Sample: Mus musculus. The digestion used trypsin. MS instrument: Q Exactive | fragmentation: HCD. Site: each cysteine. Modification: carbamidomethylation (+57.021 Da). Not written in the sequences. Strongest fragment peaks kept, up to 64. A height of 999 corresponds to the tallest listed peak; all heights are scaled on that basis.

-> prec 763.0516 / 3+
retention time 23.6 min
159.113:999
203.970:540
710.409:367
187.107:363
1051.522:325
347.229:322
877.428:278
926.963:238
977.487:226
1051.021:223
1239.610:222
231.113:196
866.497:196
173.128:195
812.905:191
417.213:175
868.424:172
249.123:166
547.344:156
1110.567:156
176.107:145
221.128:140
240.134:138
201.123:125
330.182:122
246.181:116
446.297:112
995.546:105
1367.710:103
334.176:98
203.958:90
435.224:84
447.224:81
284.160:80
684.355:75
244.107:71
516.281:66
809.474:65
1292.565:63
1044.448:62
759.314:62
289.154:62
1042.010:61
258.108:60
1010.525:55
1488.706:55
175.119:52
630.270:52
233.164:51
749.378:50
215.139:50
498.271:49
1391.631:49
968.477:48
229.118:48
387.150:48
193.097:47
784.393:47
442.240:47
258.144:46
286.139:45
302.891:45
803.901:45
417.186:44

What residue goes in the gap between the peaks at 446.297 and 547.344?
The separation is 101.047, consistent with threonine (T) at residue mass 101.048.

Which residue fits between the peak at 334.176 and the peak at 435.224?
Gap: 101.048 | Match: threonine (T) | Residue mass: 101.048

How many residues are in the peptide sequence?
It has 21 residues.

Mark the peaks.
- a2, 159.113
- y6, 710.409
- b2, 187.107
- y19^2+ isotope, 1051.522
- y3, 347.229
- y16^2+, 877.428
- y17^2+, 926.963
- y18^2+, 977.487
- y19^2+, 1051.021
- y11, 1239.610
- internal FT-H2O, 231.113
- y8, 866.497
- internal TV-CO, 173.128
- y15^2+, 812.905
- b4-H2O, 417.213
- y16-H2O^2+, 868.424
- internal FT, 249.123
- y5, 547.344
- y10, 1110.567
- internal FT-CO, 221.128
- internal EK-H2O, 240.134
- internal TV, 201.123
- y2, 246.181
- y4, 446.297
- y9, 995.546
- y12, 1367.710
- b3, 334.176
- b4, 435.224
- y12^2+, 684.355
- b5-H2O, 516.281
- y7, 809.474
- y19-H2O^2+, 1042.010
- internal EGA, 258.108
- y4-NH3^2+, 215.139
- y9^2+, 498.271
- y18-H2O^2+, 968.477
- internal VE, 229.118
- internal EGAE, 387.150
- y14^2+, 784.393
- internal EK, 258.144
- internal VEG, 286.139
- y15-H2O^2+, 803.901

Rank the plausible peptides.
SVFTVEGAEKEDEGVYTVTVK 99%

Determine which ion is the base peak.
The m/z 159.113 peak is a2, meaning the first 2 residues (SV), charge 1+, minus CO.

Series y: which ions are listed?
y2, y3, y4, y5, y6, y7, y8, y9, y10, y11, y12, y14, y15, y16, y17, y18 and y19.